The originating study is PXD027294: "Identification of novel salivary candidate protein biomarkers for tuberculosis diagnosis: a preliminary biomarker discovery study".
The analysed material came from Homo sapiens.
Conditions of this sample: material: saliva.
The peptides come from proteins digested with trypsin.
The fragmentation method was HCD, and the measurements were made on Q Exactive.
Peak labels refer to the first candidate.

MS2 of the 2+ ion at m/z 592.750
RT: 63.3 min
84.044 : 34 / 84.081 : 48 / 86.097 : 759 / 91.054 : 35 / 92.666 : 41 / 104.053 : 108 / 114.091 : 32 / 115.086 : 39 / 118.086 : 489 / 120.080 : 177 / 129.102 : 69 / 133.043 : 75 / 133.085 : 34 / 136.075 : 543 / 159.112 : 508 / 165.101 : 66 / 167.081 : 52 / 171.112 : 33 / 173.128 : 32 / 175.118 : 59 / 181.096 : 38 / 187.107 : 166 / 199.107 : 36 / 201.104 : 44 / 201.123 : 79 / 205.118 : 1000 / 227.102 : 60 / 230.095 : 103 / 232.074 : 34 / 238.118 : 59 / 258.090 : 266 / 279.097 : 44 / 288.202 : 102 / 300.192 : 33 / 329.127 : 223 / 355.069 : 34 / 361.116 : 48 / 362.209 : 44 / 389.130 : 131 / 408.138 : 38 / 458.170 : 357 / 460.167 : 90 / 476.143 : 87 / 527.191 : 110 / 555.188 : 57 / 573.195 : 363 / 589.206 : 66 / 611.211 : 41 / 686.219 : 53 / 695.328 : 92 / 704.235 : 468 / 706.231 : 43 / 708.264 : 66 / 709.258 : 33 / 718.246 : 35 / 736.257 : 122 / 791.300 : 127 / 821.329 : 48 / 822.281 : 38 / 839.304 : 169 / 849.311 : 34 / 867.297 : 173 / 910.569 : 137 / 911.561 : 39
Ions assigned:
118.086 → y1
205.118 → y2
389.130 → b3
460.167 → b4
589.206 → b5
704.235 → b6
867.297 → b7
187.107 → y2-H2O
300.192 → y3-H2O
686.219 → b6-H2O
201.104 → a2
839.304 → a7
173.128 → int LS-CO
201.123 → int LS
230.095 → int PC(+57.02)-CO
232.074 → int C(+57.02)A
258.090 → int PC(+57.02)
279.097 → int DY
329.127 → int PC(+57.02)A
361.116 → int C(+57.02)AE
408.138 → int EDY
458.170 → int PC(+57.02)AE
476.143 → int C(+57.02)AED
573.195 → int PC(+57.02)AED
736.257 → int PC(+57.02)AEDY
84.044 → E-H2O immonium
86.097 → L/I immonium
104.053 → M immonium
133.043 → C(cam) immonium
136.075 → Y immonium
Interpretation: MPC(+57.02)AEDYLSV, 0.99
PTMs: carbamidomethylation on C3
Molecular formula: C50H77N11O18S2
Monoisotopic mass: 1183.4889 Da
Share of listed intensity explained: 72%
Cleavages seen: 7 of 9
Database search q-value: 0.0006
Species: Homo sapiens